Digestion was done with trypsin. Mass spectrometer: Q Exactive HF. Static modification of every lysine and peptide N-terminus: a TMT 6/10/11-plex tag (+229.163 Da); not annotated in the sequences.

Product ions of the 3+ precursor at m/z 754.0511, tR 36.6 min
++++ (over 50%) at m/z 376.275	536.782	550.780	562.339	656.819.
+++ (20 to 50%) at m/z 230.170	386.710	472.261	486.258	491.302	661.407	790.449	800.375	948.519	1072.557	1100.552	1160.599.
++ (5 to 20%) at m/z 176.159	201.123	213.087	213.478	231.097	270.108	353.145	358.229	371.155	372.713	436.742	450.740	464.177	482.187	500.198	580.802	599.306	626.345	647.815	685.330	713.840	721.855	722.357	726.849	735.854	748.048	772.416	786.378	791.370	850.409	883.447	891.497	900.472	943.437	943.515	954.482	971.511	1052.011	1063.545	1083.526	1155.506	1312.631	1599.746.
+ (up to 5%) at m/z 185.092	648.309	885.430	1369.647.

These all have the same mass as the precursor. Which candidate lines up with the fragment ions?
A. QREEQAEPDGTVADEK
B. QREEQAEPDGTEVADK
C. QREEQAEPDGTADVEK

The answer is B.

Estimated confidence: very high
Marked peaks: y1 +K (376.275); y2 +D (491.302); y3 +A (562.339); y4 +V (661.407); y5 +E (790.449); y6 +T (891.497); y7 +G (948.519); y8 +D (1063.545); y9 +P (1160.599); y9²⁺ (580.802); b1 +Q (358.229); b4 +REE (772.416); b4²⁺ (386.710); b5 +Q (900.472); b5²⁺ (450.740); b6 +A (971.511); b6²⁺ (486.258); b7 +E (1100.552); b7²⁺ (550.780); b8²⁺ +P (599.306); b9 +D (1312.631); b9²⁺ (656.819); b10 +G (1369.647); b10²⁺ (685.330); b11²⁺ +T (735.854); b12 +E (1599.746); b12²⁺ (800.375); b14²⁺ +VA (885.430); b3-NH3 (626.345); b5-NH3 (883.447); b6-NH3 (954.482); b7-NH3 (1083.526); b9-H2O²⁺ (647.815); b9-NH3²⁺ (648.309); b11-H2O²⁺ (726.849); b12-H2O²⁺ (791.370); a6 (943.515); a7 (1072.557); prec-H2O³⁺ (748.048); int PD-CO (185.092); int PD (213.087); int TE (231.097); int PDG (270.108); int PDGT (371.155); int PDGTE (500.198); intact tag (230.170)